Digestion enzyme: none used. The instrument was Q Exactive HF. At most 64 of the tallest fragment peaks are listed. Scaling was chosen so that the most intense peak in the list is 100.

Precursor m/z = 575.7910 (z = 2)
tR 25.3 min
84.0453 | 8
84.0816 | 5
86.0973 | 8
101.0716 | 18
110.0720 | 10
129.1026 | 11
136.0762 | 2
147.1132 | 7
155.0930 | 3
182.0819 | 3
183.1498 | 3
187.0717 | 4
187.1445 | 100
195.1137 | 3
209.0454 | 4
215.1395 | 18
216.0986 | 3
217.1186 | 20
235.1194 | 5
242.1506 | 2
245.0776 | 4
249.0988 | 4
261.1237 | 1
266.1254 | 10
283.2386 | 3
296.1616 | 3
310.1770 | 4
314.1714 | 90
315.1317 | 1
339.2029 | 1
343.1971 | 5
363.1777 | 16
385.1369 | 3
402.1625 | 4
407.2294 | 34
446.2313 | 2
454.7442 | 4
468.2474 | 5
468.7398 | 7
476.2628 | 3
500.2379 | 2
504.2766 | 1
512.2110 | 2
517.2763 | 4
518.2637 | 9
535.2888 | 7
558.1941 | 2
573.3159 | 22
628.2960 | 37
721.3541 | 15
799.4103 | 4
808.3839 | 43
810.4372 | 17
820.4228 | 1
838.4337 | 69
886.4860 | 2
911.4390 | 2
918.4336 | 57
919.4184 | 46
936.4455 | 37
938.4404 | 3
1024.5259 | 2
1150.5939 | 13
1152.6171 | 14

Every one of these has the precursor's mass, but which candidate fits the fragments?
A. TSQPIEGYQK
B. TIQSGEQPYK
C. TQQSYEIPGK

B
The b and y ions that match come to 1 for A, 9 for B and 1 for C.

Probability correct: 0.99
Fragment matches:
- E-H2O immonium, 84.0453
- K-NH3 immonium, 84.0816
- L/I immonium, 86.0973
- Q immonium, 101.0716
- y1-H2O, 129.1026
- Y immonium, 136.0762
- y1, 147.1132
- internal GE, 187.0717
- a2, 187.1445
- b2, 215.1395
- internal QS, 216.0986
- internal IQ, 242.1506
- internal PY, 261.1237
- y2, 310.1770
- internal GEQ, 315.1317
- b3, 343.1971
- internal QSGE, 402.1625
- y3, 407.2294
- y4-H2O, 517.2763
- y4-NH3, 518.2637
- y4, 535.2888
- y6, 721.3541
- y7, 808.3839
- y8-H2O, 918.4336
- y8-NH3, 919.4184
- y8, 936.4455